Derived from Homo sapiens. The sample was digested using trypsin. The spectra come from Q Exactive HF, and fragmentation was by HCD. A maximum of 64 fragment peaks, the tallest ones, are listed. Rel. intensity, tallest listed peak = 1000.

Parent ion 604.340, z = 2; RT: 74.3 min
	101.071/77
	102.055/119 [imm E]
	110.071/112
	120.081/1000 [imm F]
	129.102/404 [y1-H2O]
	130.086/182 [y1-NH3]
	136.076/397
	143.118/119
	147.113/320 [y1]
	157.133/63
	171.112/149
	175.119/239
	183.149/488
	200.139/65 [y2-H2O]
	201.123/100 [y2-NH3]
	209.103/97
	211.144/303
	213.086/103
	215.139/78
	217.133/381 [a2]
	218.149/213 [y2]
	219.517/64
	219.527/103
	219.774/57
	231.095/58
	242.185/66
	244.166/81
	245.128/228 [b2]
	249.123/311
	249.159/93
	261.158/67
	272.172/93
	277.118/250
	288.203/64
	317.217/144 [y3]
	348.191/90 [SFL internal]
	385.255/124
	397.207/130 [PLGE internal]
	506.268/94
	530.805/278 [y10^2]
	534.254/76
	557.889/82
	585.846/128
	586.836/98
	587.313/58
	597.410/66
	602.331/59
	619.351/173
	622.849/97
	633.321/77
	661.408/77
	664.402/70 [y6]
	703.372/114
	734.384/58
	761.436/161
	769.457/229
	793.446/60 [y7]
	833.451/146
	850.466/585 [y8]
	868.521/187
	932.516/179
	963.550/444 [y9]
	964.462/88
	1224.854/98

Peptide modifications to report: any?
No modification to report.

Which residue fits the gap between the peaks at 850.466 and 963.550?
Difference 113.084, in line with leucine or isoleucine (L/I) (residue mass 113.084).

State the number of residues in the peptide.
11 residues in total.

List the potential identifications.
1. FPLGESFLVAK (very high)